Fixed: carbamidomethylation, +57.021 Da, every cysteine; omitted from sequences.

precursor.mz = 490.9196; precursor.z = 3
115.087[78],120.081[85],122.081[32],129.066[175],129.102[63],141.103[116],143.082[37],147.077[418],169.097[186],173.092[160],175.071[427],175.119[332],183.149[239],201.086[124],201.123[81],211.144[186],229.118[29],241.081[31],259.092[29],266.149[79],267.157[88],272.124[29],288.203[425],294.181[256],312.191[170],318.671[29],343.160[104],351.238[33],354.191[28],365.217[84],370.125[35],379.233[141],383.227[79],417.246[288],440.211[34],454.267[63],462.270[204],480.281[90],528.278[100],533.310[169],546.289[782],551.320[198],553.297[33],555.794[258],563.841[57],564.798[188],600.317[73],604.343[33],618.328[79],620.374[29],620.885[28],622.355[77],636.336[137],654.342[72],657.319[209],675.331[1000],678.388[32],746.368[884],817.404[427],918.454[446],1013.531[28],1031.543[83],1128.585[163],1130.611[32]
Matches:
1. SSPAPLTAAEEELR, probability 99%
PTMs: none; Error: +0.5 ppm; Source protein: Twinfilin-1 (TWF1, Q12792); Protein positions: 142-155; Taxon: Homo sapiens; Stretches of unproven order: none
Fragment ions: {"115.087": "int(AA-CO)", "141.103": "int(PA-CO)", "143.082": "int(AA)", "147.077": "a2", "169.097": "int(PA)", "173.092": "int(TA)", "175.071": "b2", "175.119": "y1", "183.149": "int(PL-CO)", "201.086": "int(AE)", "211.144": "int(PL)", "241.081": "int(EE-H2O)", "259.092": "int(EE)", "266.149": "int(PAP)", "272.124": "b3", "288.203": "y2", "294.181": "int(PLT-H2O)", "312.191": "int(PLT)", "343.160": "b4", "379.233": "int(PAPL)", "383.227": "int(APLT)", "417.246": "y3", "440.211": "b5", "454.267": "int(PLTAA)", "480.281": "int(PAPLT)", "528.278": "y4-H2O", "546.289": "y4", "551.320": "int(PAPLTA)", "553.297": "b6", "555.794": "y10-H2O^2+", "564.798": "y10^2+", "600.317": "y11^2+", "636.336": "b7-H2O", "654.342": "b7", "657.319": "y5-H2O", "675.331": "y5", "746.368": "y6", "817.404": "y7", "918.454": "y8", "1013.531": "y9-H2O", "1031.543": "y9", "1128.585": "y10"}

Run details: Species of origin: Homo sapiens. Fragmented by HCD.